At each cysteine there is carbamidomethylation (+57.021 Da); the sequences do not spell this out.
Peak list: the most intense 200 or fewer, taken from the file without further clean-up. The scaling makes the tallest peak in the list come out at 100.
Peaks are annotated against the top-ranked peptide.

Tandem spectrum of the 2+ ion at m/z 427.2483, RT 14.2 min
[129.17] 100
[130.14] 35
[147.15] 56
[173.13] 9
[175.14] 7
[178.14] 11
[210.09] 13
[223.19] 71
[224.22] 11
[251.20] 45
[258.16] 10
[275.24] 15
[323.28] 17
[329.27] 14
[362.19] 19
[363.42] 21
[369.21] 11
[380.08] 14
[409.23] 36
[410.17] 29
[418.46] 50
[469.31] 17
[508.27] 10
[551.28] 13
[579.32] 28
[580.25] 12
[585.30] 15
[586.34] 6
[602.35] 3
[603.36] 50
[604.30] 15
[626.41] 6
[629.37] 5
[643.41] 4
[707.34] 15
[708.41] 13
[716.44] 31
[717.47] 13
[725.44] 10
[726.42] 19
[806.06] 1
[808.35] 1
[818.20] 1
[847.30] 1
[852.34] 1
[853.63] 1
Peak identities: 147.15 -> y1 +K, 275.24 -> y2 +K, 603.36 -> y6, 716.44 -> y7 +I, 251.20 -> b2 +HI, 380.08 -> b3 +E, 508.27 -> b5 +AG, 579.32 -> b6 +A, 707.34 -> b7 +K, 129.17 -> y1-H2O, 258.16 -> y2-NH3, 329.27 -> y3-NH3, 362.19 -> b3-H2O, 223.19 -> a2, 551.28 -> a6, 418.46 -> prec-H2O^2, 580.25 -> b6 M+1, 604.30 -> y6 M+1, 717.47 -> y7 M+1
Best match: HIEAGAKK 99%
Modifications: none
Precursor error: +0.3 ppm
Explained intensity: 66%
Cleavages seen: 6 of 7
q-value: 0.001

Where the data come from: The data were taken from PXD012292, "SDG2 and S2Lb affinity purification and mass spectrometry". Organism: Arabidopsis thaliana. The sample: material: seedlings; time: 10 days old. The digest was prepared with trypsin. Data acquired on Orbitrap Fusion. Fragment masses are of low resolution, good to about 0.5 m/z.